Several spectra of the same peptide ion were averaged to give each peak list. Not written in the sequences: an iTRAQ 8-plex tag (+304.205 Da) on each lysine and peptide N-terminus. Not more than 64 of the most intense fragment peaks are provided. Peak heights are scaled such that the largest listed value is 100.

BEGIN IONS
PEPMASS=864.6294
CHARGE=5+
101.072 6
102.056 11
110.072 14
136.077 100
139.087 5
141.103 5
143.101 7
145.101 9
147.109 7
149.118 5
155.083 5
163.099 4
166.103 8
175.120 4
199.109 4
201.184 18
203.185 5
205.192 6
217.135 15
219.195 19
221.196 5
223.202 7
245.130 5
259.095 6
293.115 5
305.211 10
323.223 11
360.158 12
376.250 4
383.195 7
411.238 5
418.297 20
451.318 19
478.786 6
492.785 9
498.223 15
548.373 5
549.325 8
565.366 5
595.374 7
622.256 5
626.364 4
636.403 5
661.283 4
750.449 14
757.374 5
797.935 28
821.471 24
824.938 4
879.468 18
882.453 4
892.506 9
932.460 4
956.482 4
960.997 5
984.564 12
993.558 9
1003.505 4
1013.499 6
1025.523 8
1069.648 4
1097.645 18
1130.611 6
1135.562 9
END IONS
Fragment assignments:
101.072  Imm-Q
102.056  Imm-E
110.072  Imm-H
136.077  Imm-Y
155.083  int PG
217.135  int PF-28
245.130  int PF
293.115  int YE
305.211  tag ion
360.158  int PFD
383.195  int PGID
411.238  y5^2
418.297  b1
451.318  y1
492.785  b6^2
498.223  int PGIDD
549.325  b7^2
565.366  b2
595.374  y3
622.256  int PFDFD
626.364  b9^2
636.403  b3
661.283  int PGIDDY
750.449  b4
757.374  y17^3
797.935  b12^2
821.471  y5
824.938  y12^2
879.468  b13^2
882.453  y13^2
892.506  y6
960.997  b14^2
984.564  b6
993.558  y7
1013.499  y15^2
1025.523  b15^2
1069.648  a7
1097.645  b7
1130.611  y8
1135.562  y17^2
Top hit: IFANPHLPGIDDYYEPFDFDYQNLHTAPEGSK - near certain, 99%
Intensity explained: 75%
Residues whose order the peaks leave open: P5-H6, P8-G9, I10-D12, P16-F17, D18-F19, Y21-L24, P28-E29, G30-S31

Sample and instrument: Organism(s): Escherichia coli. MS/MS fragmentation: HCD.